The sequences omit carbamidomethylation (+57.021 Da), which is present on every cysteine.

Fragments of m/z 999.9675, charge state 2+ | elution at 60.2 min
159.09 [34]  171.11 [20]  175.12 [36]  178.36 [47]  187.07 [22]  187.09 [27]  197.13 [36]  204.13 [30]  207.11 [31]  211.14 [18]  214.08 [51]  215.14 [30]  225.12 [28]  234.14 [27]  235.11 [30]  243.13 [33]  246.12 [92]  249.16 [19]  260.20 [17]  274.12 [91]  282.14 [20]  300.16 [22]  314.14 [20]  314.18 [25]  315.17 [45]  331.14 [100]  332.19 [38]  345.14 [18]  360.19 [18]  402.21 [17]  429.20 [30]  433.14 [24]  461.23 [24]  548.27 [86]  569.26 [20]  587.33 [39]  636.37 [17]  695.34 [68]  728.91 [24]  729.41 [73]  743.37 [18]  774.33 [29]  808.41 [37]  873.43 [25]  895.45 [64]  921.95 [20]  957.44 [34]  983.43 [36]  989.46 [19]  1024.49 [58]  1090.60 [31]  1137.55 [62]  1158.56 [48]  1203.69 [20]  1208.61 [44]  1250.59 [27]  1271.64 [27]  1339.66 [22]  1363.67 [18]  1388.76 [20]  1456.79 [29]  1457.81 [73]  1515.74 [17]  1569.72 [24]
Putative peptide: YGYTGGEIGLDVYFSMAR (possible)
Measured neutral mass: 1997.920 Da
Annotated peaks: [(175.12, "y1"), (873.43, "y7"), (1158.56, "y10"), (1271.64, "y11")]

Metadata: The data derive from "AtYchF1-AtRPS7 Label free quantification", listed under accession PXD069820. Species of origin: Arabidopsis thaliana. Experimental condition: material: whole seedlings; time: 11 days old. Digestion enzyme: trypsin. The mass spectrometer used was Orbitrap Fusion Lumos, with HCD as the fragmentation method.